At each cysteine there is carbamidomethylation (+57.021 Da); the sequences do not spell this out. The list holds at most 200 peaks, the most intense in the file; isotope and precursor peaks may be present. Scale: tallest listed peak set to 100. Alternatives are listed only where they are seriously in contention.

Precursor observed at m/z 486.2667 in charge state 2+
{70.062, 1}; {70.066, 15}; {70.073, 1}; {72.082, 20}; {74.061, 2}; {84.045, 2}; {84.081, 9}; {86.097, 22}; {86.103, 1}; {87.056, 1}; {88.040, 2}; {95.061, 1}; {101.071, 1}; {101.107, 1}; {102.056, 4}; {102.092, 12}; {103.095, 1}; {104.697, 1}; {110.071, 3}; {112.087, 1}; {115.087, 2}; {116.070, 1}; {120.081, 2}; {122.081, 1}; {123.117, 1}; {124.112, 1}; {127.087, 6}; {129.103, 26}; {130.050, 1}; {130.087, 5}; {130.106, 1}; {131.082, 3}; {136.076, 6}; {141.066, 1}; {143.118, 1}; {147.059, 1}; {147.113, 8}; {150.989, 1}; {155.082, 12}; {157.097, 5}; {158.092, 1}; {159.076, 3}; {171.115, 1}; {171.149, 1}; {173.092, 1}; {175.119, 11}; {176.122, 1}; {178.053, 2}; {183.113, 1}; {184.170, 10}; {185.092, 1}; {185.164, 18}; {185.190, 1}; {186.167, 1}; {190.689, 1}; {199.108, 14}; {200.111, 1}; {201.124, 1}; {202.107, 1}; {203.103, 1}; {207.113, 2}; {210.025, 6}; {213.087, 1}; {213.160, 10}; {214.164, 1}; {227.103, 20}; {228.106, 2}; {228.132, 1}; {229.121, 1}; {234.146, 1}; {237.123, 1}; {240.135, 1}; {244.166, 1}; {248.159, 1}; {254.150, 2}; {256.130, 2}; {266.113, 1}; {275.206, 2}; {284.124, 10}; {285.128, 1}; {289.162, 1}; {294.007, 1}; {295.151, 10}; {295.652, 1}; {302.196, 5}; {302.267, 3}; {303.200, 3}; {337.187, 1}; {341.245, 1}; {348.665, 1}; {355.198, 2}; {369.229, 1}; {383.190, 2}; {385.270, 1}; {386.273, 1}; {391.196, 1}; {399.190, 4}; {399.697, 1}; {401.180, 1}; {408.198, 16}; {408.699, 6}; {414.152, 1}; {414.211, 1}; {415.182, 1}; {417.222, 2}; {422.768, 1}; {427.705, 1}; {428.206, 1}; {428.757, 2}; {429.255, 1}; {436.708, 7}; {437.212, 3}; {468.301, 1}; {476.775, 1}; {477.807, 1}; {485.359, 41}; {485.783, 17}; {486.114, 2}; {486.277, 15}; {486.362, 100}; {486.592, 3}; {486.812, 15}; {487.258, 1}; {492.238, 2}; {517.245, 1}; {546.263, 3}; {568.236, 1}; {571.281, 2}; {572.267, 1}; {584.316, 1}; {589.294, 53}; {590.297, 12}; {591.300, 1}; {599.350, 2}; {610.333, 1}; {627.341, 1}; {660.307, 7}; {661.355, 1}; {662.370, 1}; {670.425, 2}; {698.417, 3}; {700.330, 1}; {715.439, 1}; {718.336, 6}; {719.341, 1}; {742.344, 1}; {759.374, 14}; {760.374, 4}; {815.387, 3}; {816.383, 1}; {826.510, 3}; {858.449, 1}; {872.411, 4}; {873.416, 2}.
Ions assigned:
* 175.119 = y1
* 289.162 = y2
* 417.222 = y3
* 546.263 = y4
* 660.307 = y5
* 759.374 = y6
* 858.449 = y7
* 213.160 = b2
* 158.092 = y1-NH3
* 742.344 = y6-NH3
* 185.164 = a2
* 72.082 = V immonium
* 84.045 = E-H2O immonium
* 86.097 = L/I immonium
* 87.056 = N immonium
* 101.071 = Q immonium
* 102.056 = E immonium
* 112.087 = R-NH3 immonium
* 176.122 = y1 isotope
* 186.167 = a2 isotope
* 214.164 = b2 isotope
* 760.374 = y6 isotope
Top hit: IVVNEQNR - 99%
Calculated monoisotopic mass: 970.5196 Da; Mass error: -0.8 ppm; Explained intensity: 17%; Cleavages seen: 7 of 7; Protein match: Aureochrome 1 (AUR1, D7FMH8); Position in protein: 557-564; Organism: Ectocarpus siliculosus; Precursor neutral mass: 970.519 Da
Another precursor seems to contribute: VGPEPTTDR/2 at m/z 486.24, with b2 157.097, b3 254.150, b4 383.190, y3 391.196, y4 492.238, y5 589.294, y6 718.336, y7 815.387, y8 872.411

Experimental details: Derived from Ectocarpus siliculosus. The sample: strain: Ec32; material: histones from isolated nuclei; extract: acid-extracted histones, SDS-PAGE gel band, protease digest. The proteins were cleaved with trypsin. These are HCD spectra acquired on Q Exactive HF-X.